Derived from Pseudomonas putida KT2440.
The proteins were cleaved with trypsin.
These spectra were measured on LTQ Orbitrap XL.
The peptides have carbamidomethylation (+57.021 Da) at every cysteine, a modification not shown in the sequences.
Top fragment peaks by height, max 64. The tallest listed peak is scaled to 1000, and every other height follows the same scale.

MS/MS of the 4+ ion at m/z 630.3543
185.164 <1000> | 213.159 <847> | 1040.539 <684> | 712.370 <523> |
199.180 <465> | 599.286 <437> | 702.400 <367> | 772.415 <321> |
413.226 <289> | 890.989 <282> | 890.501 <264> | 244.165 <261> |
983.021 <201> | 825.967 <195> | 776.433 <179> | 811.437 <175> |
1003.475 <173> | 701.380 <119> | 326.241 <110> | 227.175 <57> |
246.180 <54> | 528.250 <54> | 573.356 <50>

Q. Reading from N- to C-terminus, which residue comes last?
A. R = arginine.

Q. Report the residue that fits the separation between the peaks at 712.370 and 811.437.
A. With a residue mass of 99.068, valine (V) matches the gap of 99.067.

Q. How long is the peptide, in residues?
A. The peptide has 23 residues.

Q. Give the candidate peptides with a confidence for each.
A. LVLLDGQEVALRADTLVIADHTR, 0.99

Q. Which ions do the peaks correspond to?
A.
  413.226 y3+
  528.250 y4+
  599.286 y5+
  712.370 y6+
  811.437 y7+
  776.433 y14++
  825.967 y15++
  983.021 y18++
  1040.539 y19++
  213.159 b2+
  326.241 b3+
  185.164 a2+
  199.180 internal LL-CO
  227.175 internal LL

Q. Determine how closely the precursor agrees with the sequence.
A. The error is -1.3 ppm relative to the theoretical m/z of 630.3551.

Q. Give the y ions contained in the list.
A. y3, y4, y5, y6, y7, y14, y15, y18 and y19.

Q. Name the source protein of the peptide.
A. Phenylalanine--tRNA ligase beta subunit (pheT, Q88K22), residues 286 to 308.

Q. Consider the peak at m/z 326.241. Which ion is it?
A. For m/z 326.241, the assignment is b3+: the first 3 residues (LVL), charge 1+.